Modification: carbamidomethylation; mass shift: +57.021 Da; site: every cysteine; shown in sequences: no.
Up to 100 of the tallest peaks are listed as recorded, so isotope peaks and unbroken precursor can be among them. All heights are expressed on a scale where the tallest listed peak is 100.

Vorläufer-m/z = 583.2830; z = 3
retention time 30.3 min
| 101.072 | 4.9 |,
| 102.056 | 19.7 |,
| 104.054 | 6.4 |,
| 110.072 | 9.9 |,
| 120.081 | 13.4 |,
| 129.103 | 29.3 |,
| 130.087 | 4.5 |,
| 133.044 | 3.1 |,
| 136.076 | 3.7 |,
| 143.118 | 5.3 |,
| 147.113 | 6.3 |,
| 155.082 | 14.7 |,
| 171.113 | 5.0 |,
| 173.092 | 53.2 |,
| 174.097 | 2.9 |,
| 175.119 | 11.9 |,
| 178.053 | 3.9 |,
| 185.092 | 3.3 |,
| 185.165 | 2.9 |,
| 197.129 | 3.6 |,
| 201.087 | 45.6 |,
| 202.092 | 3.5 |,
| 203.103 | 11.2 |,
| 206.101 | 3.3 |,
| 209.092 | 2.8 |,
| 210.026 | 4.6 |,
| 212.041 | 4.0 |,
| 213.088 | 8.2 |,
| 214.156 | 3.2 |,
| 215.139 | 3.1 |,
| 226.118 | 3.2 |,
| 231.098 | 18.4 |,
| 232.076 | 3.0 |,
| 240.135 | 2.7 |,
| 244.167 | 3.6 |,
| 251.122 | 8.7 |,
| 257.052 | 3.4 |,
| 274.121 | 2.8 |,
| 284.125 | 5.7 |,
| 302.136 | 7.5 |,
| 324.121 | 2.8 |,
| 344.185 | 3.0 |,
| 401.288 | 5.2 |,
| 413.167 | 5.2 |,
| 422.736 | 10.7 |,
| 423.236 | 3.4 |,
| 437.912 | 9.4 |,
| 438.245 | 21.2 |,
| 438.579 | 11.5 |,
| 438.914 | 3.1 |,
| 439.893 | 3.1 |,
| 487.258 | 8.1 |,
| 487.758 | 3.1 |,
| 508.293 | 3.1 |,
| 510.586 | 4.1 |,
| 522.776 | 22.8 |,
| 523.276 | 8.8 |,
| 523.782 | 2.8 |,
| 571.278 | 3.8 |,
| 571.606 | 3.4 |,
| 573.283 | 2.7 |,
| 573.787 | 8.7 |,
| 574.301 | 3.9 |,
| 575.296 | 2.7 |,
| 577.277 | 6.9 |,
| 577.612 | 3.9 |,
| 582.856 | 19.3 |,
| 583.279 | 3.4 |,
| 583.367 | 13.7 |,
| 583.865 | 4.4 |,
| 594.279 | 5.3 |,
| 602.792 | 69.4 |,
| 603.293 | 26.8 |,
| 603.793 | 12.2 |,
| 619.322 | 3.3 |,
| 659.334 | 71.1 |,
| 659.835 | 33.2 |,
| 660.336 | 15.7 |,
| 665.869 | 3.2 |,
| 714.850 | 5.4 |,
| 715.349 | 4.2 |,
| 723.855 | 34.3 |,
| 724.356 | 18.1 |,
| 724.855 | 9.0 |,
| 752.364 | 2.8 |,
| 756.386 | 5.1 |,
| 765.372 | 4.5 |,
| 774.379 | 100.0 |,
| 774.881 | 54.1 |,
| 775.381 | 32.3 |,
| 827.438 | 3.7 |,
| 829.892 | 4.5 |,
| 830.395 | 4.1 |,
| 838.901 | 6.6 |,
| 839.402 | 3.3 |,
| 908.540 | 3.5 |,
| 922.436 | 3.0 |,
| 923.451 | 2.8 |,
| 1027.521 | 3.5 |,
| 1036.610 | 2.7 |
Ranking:
1) AETELCAEAEELRAR (confidence 0.99)
Modified residues: only the fixed ones; Molecular formula: C70H118N22O28S; Precursor error: +3.7 ppm; Share of listed intensity explained: 72%; Protein match: Myosin-9 (MYH9, P35579); Residues: 891-905; Precursor neutral mass: 1746.827 Da; Order taken from the database: A9-A14
Labelled peaks:
| m/z | ion |
|---|---|
| 175.119 | y1 |
| 422.736 | y7++ |
| 487.258 | y8++ |
| 522.776 | y9++ |
| 602.792 | y10++ |
| 659.334 | y11++ |
| 723.855 | y12++ |
| 774.379 | y13++ |
| 838.901 | y14++ |
| 201.087 | b2 |
| 302.136 | b3 |
| 827.438 | y7-NH3 |
| 1027.521 | y9-NH3 |
| 594.279 | y10-NH3++ |
| 714.850 | y12-H2O++ |
| 765.372 | y13-H2O++ |
| 829.892 | y14-H2O++ |
| 284.125 | b3-H2O |
| 413.167 | b4-H2O |
| 173.092 | a2 |
| 577.277 | p-H2O+++ |
| 583.279 | p+++ |
| 203.103 | int. ET-CO |
| 213.088 | int. ET-H2O |
| 231.098 | int. ET |
| 232.076 | int. CA |
| 274.121 | int. LC |
| 344.185 | int. TEL |
| 102.056 | E immonium |
| 133.044 | C(cam) immonium |
| 174.097 | a2 iso1 |
| 202.092 | b2 iso1 |
| 423.236 | y7++ iso1 |
| 487.758 | y8++ iso1 |
| 523.276 | y9++ iso1 |
| 523.782 | y9++ iso2 |
| 577.612 | p-H2O+++ iso1 |
| 603.293 | y10++ iso1 |
| 603.793 | y10++ iso2 |
| 659.835 | y11++ iso1 |
| 660.336 | y11++ iso2 |
| 715.349 | y12-H2O++ iso1 |
| 724.356 | y12++ iso1 |
| 724.855 | y12++ iso2 |
| 774.881 | y13++ iso1 |
| 775.381 | y13++ iso2 |
| 830.395 | y14-H2O++ iso1 |
| 839.402 | y14++ iso1 |

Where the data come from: Source organism: Homo sapiens. Recorded for this sample: strain: HUVEC; material: endothelial cell lysate immunoprecipitate; treatment: VEGF; time: 60 min; method: nanoLC-MS/MS Q Exactive, label-free DDA. Acquired with HCD fragmentation.